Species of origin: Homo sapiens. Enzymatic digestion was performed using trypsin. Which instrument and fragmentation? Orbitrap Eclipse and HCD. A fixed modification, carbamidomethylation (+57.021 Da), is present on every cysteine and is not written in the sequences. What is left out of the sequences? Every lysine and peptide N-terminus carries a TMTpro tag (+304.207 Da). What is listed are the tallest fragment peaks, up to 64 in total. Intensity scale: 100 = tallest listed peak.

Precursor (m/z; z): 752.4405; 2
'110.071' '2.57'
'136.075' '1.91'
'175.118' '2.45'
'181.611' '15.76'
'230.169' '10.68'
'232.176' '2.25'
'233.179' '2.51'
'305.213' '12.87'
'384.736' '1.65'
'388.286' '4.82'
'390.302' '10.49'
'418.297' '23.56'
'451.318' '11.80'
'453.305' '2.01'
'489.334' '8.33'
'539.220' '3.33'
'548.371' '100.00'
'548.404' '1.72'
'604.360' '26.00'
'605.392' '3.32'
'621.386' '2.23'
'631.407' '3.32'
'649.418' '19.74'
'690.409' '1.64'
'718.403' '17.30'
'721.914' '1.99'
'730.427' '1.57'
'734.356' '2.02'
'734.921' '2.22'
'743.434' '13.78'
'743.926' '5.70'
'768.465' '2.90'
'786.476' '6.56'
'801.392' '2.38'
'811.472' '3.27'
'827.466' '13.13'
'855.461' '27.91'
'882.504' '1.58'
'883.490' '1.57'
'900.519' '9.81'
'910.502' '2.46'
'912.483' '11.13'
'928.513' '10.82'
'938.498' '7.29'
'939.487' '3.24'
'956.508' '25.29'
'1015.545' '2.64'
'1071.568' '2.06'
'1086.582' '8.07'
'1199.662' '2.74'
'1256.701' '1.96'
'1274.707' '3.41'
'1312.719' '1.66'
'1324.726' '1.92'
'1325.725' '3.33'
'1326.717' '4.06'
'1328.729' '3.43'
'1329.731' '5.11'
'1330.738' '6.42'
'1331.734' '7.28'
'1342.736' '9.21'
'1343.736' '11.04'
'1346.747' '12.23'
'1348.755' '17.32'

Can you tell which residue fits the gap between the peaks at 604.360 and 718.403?
Peak-to-peak difference 114.043; matches asparagine (N), residue mass 114.043.

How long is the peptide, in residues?
8 residues.

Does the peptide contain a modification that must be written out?
No, nothing to report.

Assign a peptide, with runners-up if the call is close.
IADNHTPK
Estimated confidence: 99%

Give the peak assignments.
- 548.371: y2
- 855.461: b5
- 604.360: b3
- 956.508: b6
- 418.297: b1
- 649.418: y3
- 718.403: b4
- 743.434: precursor-H2O++
- 827.466: a5
- 305.213: whole tag
- 451.318: y1
- 928.513: a6
- 390.302: a1
- 900.519: y5
- 489.334: b2
- 1086.582: y7
- 938.498: b6-H2O
- 786.476: y4
- 743.926: precursor-NH3++
- 631.407: y3-H2O
- 939.487: b6-NH3
- 768.465: y4-H2O
- 1015.545: y6
- 110.071: immonium H
- 384.736: y4-H2O++
- 690.409: a4
- 882.504: y5-H2O
- 883.490: y5-NH3

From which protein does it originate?
Small ubiquitin-related modifier 1 (SUMO1, P63165), residues 71 to 78.

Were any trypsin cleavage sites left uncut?
No site was missed.